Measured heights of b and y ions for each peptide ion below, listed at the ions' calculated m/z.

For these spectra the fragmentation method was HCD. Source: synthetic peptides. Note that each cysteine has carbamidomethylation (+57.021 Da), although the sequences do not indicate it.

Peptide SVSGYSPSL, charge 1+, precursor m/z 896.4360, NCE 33
mz 316.1867 abund 1.00 "y3"
mz 403.2187 abund 0.35 "y4"
mz 219.1339 abund 0.21 "y2"
mz 187.1077 abund 0.14 "b2"
mz 331.1612 abund 0.07 "b4"
mz 274.1397 abund 0.05 "b3"
mz 494.2245 abund 0.04 "b5"
mz 581.2566 abund 0.04 "b6"
mz 132.1019 abund 0.01 "y1"

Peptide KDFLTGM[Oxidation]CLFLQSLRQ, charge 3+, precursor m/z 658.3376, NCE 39
mz 744.4363 abund 1.00 "y6"
mz 631.3522 abund 0.95 "y5"
mz 891.5047 abund 0.90 "y7"
mz 503.2936 abund 0.80 "y4"
mz 147.0764 abund 0.61 "y1"
mz 504.2816 abund 0.29 "b4"
mz 662.3508 abund 0.25 "b6"
mz 244.1292 abund 0.23 "b2"
mz 303.1775 abund 0.18 "y2"
mz 969.4169 abund 0.17 "b8"
mz 416.2616 abund 0.16 "y3"
mz 605.3293 abund 0.10 "b5"
mz 1004.5887 abund 0.09 "y8"
mz 1082.5009 abund 0.09 "b9"
mz 391.1976 abund 0.07 "b3"
mz 405.1967 abund 0.06 "b7²⁺"
mz 1164.6194 abund 0.04 "y9"

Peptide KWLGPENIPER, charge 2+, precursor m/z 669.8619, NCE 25
mz 1024.5422 abund 1.00 "y9"
mz 911.4581 abund 0.97 "y8"
mz 1210.6215 abund 0.48 "y10"
mz 605.8144 abund 0.40 "y10²⁺"
mz 854.4366 abund 0.33 "y7"
mz 428.2656 abund 0.30 "b3"
mz 401.2143 abund 0.27 "y3"
mz 315.1815 abund 0.22 "b2"
mz 175.1190 abund 0.12 "y1"
mz 485.2871 abund 0.12 "b4"
mz 938.5094 abund 0.12 "b8"
mz 628.3413 abund 0.08 "y5"
mz 1164.6047 abund 0.08 "b10"
mz 512.7747 abund 0.05 "y9²⁺"
mz 514.2984 abund 0.05 "y4"
mz 456.2327 abund 0.04 "y8²⁺"
mz 711.3824 abund 0.04 "b6"
mz 427.7220 abund 0.03 "y7²⁺"
mz 825.4254 abund 0.02 "b7"
mz 757.3839 abund 0.01 "y6"